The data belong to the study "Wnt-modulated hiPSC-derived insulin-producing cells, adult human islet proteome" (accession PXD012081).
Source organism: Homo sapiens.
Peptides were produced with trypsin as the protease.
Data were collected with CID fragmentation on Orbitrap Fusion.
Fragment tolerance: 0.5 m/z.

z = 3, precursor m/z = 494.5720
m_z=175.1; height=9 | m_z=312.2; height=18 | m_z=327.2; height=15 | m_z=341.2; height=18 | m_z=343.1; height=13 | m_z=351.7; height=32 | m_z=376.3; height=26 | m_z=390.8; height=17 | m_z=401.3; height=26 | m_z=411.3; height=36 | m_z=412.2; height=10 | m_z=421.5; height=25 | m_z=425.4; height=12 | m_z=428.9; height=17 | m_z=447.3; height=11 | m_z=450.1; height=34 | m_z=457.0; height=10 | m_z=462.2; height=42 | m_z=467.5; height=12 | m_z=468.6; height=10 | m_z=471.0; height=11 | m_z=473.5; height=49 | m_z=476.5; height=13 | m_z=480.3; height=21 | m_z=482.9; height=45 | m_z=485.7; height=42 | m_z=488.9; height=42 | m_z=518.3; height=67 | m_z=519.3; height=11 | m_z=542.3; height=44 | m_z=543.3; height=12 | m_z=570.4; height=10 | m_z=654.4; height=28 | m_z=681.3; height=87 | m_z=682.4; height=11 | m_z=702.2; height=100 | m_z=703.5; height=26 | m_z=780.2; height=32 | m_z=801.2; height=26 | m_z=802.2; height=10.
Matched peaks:
175.1 → y1
312.2 → y2
411.3 → y3
542.3 → y4
702.2 → y5
351.7 → y5++
801.2 → y6
401.3 → y6++
482.9 → y7++
447.3 → b2
681.3 → b4
780.2 → b5
390.8 → b5++
471.0 → b6++
654.4 → b9++
518.3 → b3 or y8++
488.9 → p-H2O+++
412.2 → y3 13C
543.3 → y4 13C
682.4 → b4 13C
802.2 → y6 13C
Assignment: (tmt)-GC(cam)AYVC(cam)MVHR (confidence 99%)
Modifications: a TMT 6/10/11-plex tag on the N-terminus, carbamidomethylation on C2 and carbamidomethylation on C6
Formula: C59[13C]4H101N18[15N]O16S3
Theoretical neutral mass: 1480.6940 Da
Cleavages seen: 8 of 9
Protein: SR-related and CTD-associated factor 8 (SCAF8, Q9UPN6)
Protein's organism: Homo sapiens
Order taken from the database: G1-C2